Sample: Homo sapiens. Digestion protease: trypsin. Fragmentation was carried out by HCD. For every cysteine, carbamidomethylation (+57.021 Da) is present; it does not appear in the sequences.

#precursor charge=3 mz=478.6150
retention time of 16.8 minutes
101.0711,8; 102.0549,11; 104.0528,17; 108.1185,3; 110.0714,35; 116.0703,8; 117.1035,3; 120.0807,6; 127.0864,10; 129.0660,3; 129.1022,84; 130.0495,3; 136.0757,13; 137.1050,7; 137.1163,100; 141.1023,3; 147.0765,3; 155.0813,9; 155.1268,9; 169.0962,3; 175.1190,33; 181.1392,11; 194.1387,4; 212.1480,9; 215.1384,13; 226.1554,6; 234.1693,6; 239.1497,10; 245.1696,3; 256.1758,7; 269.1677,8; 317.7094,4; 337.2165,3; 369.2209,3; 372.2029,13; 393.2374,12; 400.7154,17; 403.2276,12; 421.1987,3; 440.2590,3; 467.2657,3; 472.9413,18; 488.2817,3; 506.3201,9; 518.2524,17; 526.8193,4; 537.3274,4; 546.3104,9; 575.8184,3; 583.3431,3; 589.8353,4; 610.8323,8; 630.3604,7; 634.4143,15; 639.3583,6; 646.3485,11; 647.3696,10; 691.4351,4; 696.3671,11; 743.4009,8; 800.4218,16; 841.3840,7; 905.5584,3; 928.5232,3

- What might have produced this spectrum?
  #1 VRHIKGPKDVER, 0.99

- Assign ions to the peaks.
  110.0714 (imm. H), 175.1190 (y1), 472.9413 (parent-NH3^3+), 518.2524 (y4), 400.7154 (y7^2+), 800.4218 (y7), 634.4143 (b5), 372.2029 (y6^2+), 403.2276 (y3), 393.2374 (b3), 646.3485 (y5), 102.0549 (imm. E), 239.1497 (b2-NH3), 506.3201 (b4), 743.4009 (y6), 630.3604 (b11^2+), 256.1758 (b2), 120.0807 (b2-NH3^2+), 589.8353 (y10^2+), 691.4351 (b6), 317.7094 (b5^2+), 337.2165 (b6-H2O^2+), 928.5232 (y8)

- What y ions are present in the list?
  y1, y3, y4, y5, y6, y7, y8 and y10.

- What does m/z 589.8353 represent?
  The identity of the m/z 589.8353 peak is y10^2+: the last 10 residues (HIKGPKDVER), charge 2+.

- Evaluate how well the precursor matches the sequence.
  Since the calculated m/z is 478.6160, the error works out to -2.2 ppm.

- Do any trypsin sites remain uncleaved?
  Missed cleavage count: 3; located after R2, K5 and K8.